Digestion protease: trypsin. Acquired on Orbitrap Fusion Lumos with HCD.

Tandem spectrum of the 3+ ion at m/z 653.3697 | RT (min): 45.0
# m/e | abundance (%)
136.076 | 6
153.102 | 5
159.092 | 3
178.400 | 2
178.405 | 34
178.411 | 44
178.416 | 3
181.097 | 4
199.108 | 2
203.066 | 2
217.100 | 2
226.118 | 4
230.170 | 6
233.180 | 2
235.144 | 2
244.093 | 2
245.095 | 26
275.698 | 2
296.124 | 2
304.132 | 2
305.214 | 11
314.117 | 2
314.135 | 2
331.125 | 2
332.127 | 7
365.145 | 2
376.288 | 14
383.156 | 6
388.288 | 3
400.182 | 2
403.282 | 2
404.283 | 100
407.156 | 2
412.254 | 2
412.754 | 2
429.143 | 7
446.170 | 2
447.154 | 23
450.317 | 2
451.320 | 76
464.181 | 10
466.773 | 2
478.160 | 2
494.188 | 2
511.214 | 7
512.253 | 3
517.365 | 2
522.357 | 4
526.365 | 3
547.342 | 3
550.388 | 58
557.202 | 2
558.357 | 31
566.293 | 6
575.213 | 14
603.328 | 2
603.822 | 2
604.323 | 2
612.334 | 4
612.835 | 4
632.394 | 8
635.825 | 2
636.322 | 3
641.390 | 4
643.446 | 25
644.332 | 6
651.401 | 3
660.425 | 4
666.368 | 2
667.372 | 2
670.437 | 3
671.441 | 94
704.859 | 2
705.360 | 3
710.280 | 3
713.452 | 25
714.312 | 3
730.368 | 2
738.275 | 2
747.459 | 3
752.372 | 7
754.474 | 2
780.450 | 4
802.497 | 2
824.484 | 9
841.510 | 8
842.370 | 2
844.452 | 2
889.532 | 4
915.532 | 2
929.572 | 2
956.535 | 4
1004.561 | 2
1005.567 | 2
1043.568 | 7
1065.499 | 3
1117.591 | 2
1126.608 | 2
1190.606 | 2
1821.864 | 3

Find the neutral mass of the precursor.
That works out to 1957.087 Da: (m/z − 1.00728) × 3.

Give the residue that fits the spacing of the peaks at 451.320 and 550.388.
The observed gap, 99.068, agrees with the residue mass of valine (V), 99.068.

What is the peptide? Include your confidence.
- (+304.21)-VPGLPM(+15.99)SDQYVK(+304.21)	near certain, 99%

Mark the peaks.
y1 +K(+304.21) 451.320
y2 +V 550.388
y2++ 275.698
y3 +Y 713.452
y4 +Q 841.510
y5 +D 956.535
y6 +S 1043.568
y7 +M(+15.99) 1190.606
y8++ +P 644.332
b1 +(+304.21)-V 404.283
b3 +PG 558.357
b4 +L 671.441
b6 +PM(+15.99) 915.532
b8 +SD 1117.591
y4-NH3 824.484
y7-CH4SO 1126.608
y8-CH4SO++ 612.334
y8-NH3++ 635.825
a1 376.288
a4 643.446
int. SD 203.066
int. PM(+15.99)-CO 217.100
int. DQ 244.093
int. PM(+15.99) 245.095
int. PM(+15.99)S-H2O 314.117
int. SDQ 331.125
int. PM(+15.99)S 332.127
int. DQY 407.156
int. PM(+15.99)SD 447.154
int. M(+15.99)SDQ 478.160
int. SDQY 494.188
int. PGLPM(+15.99) 512.253
int. PM(+15.99)SDQ 575.213
int. PM(+15.99)SDQY 738.275
immonium Y 136.076
whole tag 305.214
y8-CH4SO++ iso1 612.835
y8-NH3++ iso1 636.322

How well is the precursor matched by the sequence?
+1.7 ppm, based on a calculated m/z of 653.3686.